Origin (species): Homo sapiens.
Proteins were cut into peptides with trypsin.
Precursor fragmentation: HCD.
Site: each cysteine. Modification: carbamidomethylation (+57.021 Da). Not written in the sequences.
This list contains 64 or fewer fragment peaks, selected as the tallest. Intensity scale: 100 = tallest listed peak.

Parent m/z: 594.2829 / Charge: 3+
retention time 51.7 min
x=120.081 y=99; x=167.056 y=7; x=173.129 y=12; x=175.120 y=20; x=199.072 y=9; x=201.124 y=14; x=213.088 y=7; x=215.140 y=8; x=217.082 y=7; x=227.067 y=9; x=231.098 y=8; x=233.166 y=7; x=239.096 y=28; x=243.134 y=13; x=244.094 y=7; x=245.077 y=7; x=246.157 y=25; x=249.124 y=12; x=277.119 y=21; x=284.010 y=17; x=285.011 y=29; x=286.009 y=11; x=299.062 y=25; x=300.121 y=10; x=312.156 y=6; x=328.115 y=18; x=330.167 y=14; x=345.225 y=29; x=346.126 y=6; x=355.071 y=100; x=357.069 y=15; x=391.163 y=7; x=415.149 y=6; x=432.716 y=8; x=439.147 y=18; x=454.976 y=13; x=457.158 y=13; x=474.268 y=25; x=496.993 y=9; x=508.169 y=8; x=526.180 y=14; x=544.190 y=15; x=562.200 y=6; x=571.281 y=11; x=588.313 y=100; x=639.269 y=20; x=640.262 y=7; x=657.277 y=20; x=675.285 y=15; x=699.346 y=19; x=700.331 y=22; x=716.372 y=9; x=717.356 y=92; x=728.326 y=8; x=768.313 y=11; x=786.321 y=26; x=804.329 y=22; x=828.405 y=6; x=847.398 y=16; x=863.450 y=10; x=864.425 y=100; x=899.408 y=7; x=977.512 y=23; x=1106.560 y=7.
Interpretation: EDTESLEIFQ[Deamidated]NEVAR 0.98
Modifications: deamidation on Q10 | Theoretical neutral mass: 1779.8163 Da | Precursor mass error: +5.9 ppm | Order not fixed by the main ion series: E1-D2, E4-S5
Fragment matches: {"F immonium": 120.081, "internal SL-CO": 173.129, "y1": 175.120, "internal SL": 201.124, "internal TE-H2O": 213.088, "internal LE-CO": 215.140, "a2": 217.082, "b2-H2O": 227.067, "internal TE": 231.098, "internal LE": 243.134, "internal Q[Deamidated]N": 244.094, "b2": 245.077, "y2": 246.157, "internal FQ[Deamidated]-CO": 249.124, "internal FQ[Deamidated]": 277.119, "internal ESL-H2O": 312.156, "b3-H2O": 328.115, "internal ESL": 330.167, "y3": 345.225, "b3": 346.126, "internal FQ[Deamidated]N": 391.163, "y7 2+": 432.716, "b4-H2O": 457.158, "y4": 474.268, "b5-H2O": 544.190, "b5": 562.200, "y5-NH3": 571.281, "y5": 588.313, "b6-H2O": 657.277, "b6": 675.285, "y6-H2O": 699.346, "y6-NH3": 700.331, "y6": 717.356, "b7-H2O": 786.321, "b7": 804.329, "y7-NH3": 847.398, "y7": 864.425, "b8-H2O": 899.408, "y8": 977.512, "y9": 1106.560}